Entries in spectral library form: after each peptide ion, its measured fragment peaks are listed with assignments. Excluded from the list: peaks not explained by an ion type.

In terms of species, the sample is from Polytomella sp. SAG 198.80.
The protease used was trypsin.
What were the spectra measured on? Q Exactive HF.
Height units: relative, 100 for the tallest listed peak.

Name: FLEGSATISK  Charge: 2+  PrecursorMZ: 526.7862
120.0811 26 imm F
129.1025 8 y1-H2O
130.0866 3 y1-NH3
145.0608 2 internal GS
147.1127 5 y1
183.1133 1 internal IS-H2O
187.1441 7 internal TI-CO
197.1287 1 internal TI-H2O
201.1238 2 internal IS
215.1392 6 internal TI
233.1648 38 a2
234.1447 7 y2
243.1342 3 internal LE
261.1598 7 b2
317.1465 3 internal GSAT
347.2295 8 y3
448.2785 10 y4
519.3140 4 y5
606.3417 11 y6
663.3663 52 y7
774.3979 37 y8-H2O
792.4096 100 y8
Posterior probability: 99%

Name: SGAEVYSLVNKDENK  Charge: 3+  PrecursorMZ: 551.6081
129.1024 18 y1-H2O
136.0758 14 imm Y
145.0607 12 b2
147.1129 9 y1
216.0979 10 b3
261.1548 7 y2
345.1409 8 b4
372.1888 6 y3-H2O
505.2255 19 y4
523.7738 21 y9++
605.3051 22 y10++
633.3240 11 y5
654.8386 13 y11++
747.3615 63 y6
959.5054 16 y8
1046.5426 100 y9
1209.6017 46 y10
Posterior probability: 99%

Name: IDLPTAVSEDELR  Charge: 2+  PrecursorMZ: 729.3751
175.1183 2 y1
199.1068 1 internal PT
201.1231 1 a2
229.1168 3 b2
252.1332 2 internal PTA-H2O
270.1435 2 internal PTA
417.2437 3 y3
532.2736 2 y4
558.7772 6 y10++
661.3123 5 y5
748.3444 33 y6
847.4123 25 y7
918.4498 41 y8
1001.4803 4 y9-H2O
1019.4947 43 y9
1098.5294 7 y10-H2O
1116.5466 100 y10
Posterior probability: 99%